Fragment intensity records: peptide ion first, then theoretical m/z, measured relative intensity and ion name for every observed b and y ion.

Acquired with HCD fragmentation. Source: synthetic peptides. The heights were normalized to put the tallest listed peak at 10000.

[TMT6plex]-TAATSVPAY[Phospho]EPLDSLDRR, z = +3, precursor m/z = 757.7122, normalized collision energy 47
```text
175.119=10000 = y1
223.627=300 = y3²⁺
280.169=200 = y4²⁺
323.685=3301 = y5²⁺
331.218=7002 = b1
381.199=700 = y6²⁺
402.255=7002 = b2
473.292=8198 = b3
486.267=1400 = y8²⁺
574.340=7900 = b4
646.363=700 = y5
661.372=9800 = b5
760.440=2200 = b6
928.530=300 = b8
971.527=200 = y8
```

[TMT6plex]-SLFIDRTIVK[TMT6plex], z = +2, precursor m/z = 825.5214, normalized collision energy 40
```text
317.202=9302 = b1
376.276=10000 = y1
423.292=6499 = y5²⁺
430.286=8198 = b2
475.344=4299 = y2
480.806=300 = y6²⁺
481.287=700 = b6²⁺
531.811=400 = b7²⁺
537.348=300 = y7²⁺
577.355=8999 = b3
588.353=200 = b8²⁺
588.428=2400 = y3
610.882=300 = y8²⁺
637.887=200 = b9²⁺
667.424=400 = y9²⁺
689.476=2900 = y4
690.439=3701 = b4
805.466=6001 = b5
845.577=3000 = y5
960.604=500 = y6
961.567=900 = b6
1062.615=300 = b7
1073.688=400 = y7
1175.699=400 = b8
1220.756=600 = y8
1274.767=900 = b9
1333.840=400 = y9
```

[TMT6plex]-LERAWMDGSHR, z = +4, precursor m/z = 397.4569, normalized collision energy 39
```text
156.593=4600 = y2²⁺
175.119=10000 = y1
200.109=2100 = y3²⁺
228.619=1700 = y4²⁺
312.178=5098 = y2
314.703=6802 = b3²⁺
343.254=2200 = b1
350.221=3501 = b4²⁺
399.210=2700 = y3
443.261=3501 = b5²⁺
456.231=5698 = y4
472.297=1801 = b2
508.781=1300 = b6²⁺
566.295=3799 = b7²⁺
571.258=3000 = y5
594.805=600 = b8²⁺
628.398=300 = b3
699.435=400 = b4
885.514=200 = b5
```

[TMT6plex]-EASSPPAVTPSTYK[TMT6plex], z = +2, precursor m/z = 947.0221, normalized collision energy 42
```text
359.213=10000 = b1
376.276=5898 = y1
430.250=7202 = b2
517.282=8901 = b3
539.339=3301 = y2
604.314=7202 = b4
640.387=1700 = y3
645.369=200 = y10²⁺
701.367=400 = b5
727.419=1100 = y4
798.419=200 = b6
824.472=6602 = y5
869.457=1801 = b7
925.519=1600 = y6
968.525=700 = b8
1024.588=400 = y7
1069.573=200 = b9
1095.625=300 = y8
1192.677=400 = y9
1289.730=300 = y10
```

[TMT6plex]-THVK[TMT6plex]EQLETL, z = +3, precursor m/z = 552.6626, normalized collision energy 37
```text
132.102=1685 = y1
233.150=3258 = y2
234.642=899 = b2²⁺
284.176=449 = b3²⁺
331.218=786 = b1
462.805=3146 = b4²⁺
468.277=3371 = b2
475.276=1798 = y4
527.326=5280 = b5²⁺
567.345=562 = b3
591.356=10000 = b6²⁺
647.898=3371 = b7²⁺
712.419=4380 = b8²⁺
762.943=337 = b9²⁺
```

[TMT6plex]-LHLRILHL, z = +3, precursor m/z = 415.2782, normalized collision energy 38
```text
132.102=1100 = y1
240.660=400 = b2²⁺
269.161=1100 = y2
297.202=100 = b3²⁺
343.254=1400 = b1
375.253=10000 = b4²⁺
382.245=100 = y3
431.795=3501 = b5²⁺
451.290=100 = y7²⁺
480.313=1600 = b2
488.337=2900 = b6²⁺
556.866=600 = b7²⁺
593.397=500 = b3
651.430=200 = y5
749.498=200 = b4
764.514=100 = y6
862.582=100 = b5
975.667=200 = b6
```

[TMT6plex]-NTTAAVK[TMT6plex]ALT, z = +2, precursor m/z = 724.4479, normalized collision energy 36
```text
344.213=3601 = b1
445.261=2100 = b2
546.308=2000 = b3
572.858=7598 = b7²⁺
608.377=10000 = b8²⁺
617.346=2600 = b4
661.445=2600 = y4
664.919=9502 = b9²⁺
688.383=4299 = b5
760.513=1500 = y5
787.451=3301 = b6
831.550=1500 = y6
902.587=1300 = y7
1003.635=1300 = y8
1104.683=1100 = y9
1144.709=200 = b7
```

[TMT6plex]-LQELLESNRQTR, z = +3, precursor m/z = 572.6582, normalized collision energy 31
```text
175.119=3899 = y1
276.167=400 = y2
280.667=200 = y4²⁺
337.688=300 = y5²⁺
343.254=1600 = b1
381.204=7998 = y6²⁺
404.225=1100 = y3
445.726=200 = y7²⁺
471.313=1700 = b2
502.268=500 = y8²⁺
558.810=4500 = y9²⁺
560.326=300 = y4
600.355=10000 = b3
623.331=400 = y10²⁺
656.875=900 = b9²⁺
687.360=2300 = y11²⁺
713.440=7998 = b4
720.904=900 = b10²⁺
761.401=500 = y6
771.428=3601 = b11²⁺
826.524=3000 = b5
955.566=3401 = b6
1042.598=300 = b7
```

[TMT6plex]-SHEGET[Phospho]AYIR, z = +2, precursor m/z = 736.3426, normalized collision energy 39
```text
175.119=10000 = y1
288.203=2100 = y2
317.202=5400 = b1
451.266=1600 = y3
454.261=2700 = b2
522.303=4099 = y4
583.304=3701 = b3
640.325=1100 = b4
769.368=2000 = b5
```

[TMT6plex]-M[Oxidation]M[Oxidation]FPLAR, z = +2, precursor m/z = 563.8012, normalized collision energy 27
```text
175.119=10000 = y1
246.156=600 = y2
377.206=1700 = b1
456.293=1700 = y4
603.361=1300 = y5
671.309=2300 = b3
750.397=900 = y6
881.446=1801 = b5
952.483=1899 = b6
```

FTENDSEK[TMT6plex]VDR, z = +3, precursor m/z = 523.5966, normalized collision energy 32
```text
175.119=2600 = y1
249.123=1100 = b2
290.146=200 = y2
373.740=900 = y4²⁺
389.214=500 = y3
438.261=300 = y5²⁺
481.777=3000 = y6²⁺
539.291=1500 = y7²⁺
596.312=4600 = y8²⁺
660.833=10000 = y9²⁺
711.357=6401 = y10²⁺
```

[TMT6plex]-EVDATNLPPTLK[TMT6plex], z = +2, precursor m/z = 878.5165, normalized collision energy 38
```text
359.213=3201 = b1
376.276=3201 = y1
458.281=1300 = b2
489.360=1400 = y2
573.308=5400 = b3
590.407=900 = y3
644.345=1700 = b4
687.460=2300 = y4
745.393=1899 = b5
784.513=10000 = y5
859.436=5298 = b6
897.597=700 = y6
972.520=3101 = b7
1011.640=300 = y7
1112.688=200 = y8
1183.725=400 = y9
1298.752=100 = y10
1380.757=100 = b11
1397.820=100 = y11
```

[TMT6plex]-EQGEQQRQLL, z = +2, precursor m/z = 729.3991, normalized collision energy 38
```text
132.102=600 = y1
245.186=500 = y2
359.213=3899 = b1
487.271=2600 = b2
543.281=4600 = b7²⁺
544.293=1600 = b3
607.310=3899 = b8²⁺
663.852=4700 = b9²⁺
673.335=10000 = b4
785.463=1700 = y6
801.394=3401 = b5
929.453=2400 = b6
971.527=1700 = y8
1099.585=2800 = y9
```

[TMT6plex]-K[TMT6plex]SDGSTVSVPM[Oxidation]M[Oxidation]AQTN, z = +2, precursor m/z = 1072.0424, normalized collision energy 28
```text
362.167=300 = y3
580.240=300 = y5
587.428=200 = b1
660.382=500 = b9²⁺
782.426=300 = b11²⁺
789.487=1600 = b3
824.328=9102 = y7
846.509=200 = b4
855.944=900 = b12²⁺
891.463=1400 = b13²⁺
933.541=200 = b5
955.492=2200 = b14²⁺
1006.016=1700 = b15²⁺
1010.428=400 = y9
1034.588=300 = b6
1133.657=1899 = b7
1220.689=1600 = b8
1319.757=10000 = b9
```